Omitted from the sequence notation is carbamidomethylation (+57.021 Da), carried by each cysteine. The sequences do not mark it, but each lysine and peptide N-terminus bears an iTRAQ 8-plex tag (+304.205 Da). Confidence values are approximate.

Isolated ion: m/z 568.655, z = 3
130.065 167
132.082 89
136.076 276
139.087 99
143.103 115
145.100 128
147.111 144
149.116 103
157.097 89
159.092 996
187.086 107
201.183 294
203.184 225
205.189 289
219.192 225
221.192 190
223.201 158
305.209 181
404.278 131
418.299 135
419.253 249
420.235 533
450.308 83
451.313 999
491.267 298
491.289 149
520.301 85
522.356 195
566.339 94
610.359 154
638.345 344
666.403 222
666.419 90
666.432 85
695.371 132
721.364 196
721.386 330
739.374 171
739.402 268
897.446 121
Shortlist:
* DAFTWLSQK 99%
Molecular formula: C65[13C]14H122N18[15N]2O21; Calculated mass: 1702.9504 Da; Share of listed intensity explained: 48%; Cleavages seen: 6 of 8; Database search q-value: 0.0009; Measured neutral mass: 1702.943 Da; Stretches of unproven order: W5-L6, S7-Q8
Interpreted peaks:
130.065 167 (?)
132.082 89 (?)
136.076 276 (?)
139.087 99 (?)
143.103 115 (?)
145.100 128 (?)
147.111 144 (?)
149.116 103 (?)
157.097 89 (?)
159.092 996 (imm W)
187.086 107 (?)
201.183 294 (?)
203.184 225 (?)
205.189 289 (?)
219.192 225 (?)
221.192 190 (?)
223.201 158 (?)
305.209 181 (cleaved tag)
404.278 131 (?)
418.299 135 (?)
419.253 249 (?)
420.235 533 (b1)
450.308 83 (?)
451.313 999 (y1)
491.267 298 (b2)
491.289 149 (?)
520.301 85 (?)
522.356 195 (?)
566.339 94 (?)
610.359 154 (a3)
638.345 344 (b3)
666.403 222 (y3)
666.419 90 (?)
666.432 85 (?)
695.371 132 (?)
721.364 196 (?)
721.386 330 (b4-H2O)
739.374 171 (?)
739.402 268 (b4)
897.446 121 (?)

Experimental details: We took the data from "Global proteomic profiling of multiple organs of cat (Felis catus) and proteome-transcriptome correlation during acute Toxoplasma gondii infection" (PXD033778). Organism(s): Felis catus. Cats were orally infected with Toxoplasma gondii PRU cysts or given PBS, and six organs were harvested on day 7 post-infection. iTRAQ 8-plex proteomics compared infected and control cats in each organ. Conditions of this sample: time: 7 days post-infection. Proteins were proteolysed with trypsin. Spectra were acquired on TripleTOF 5600.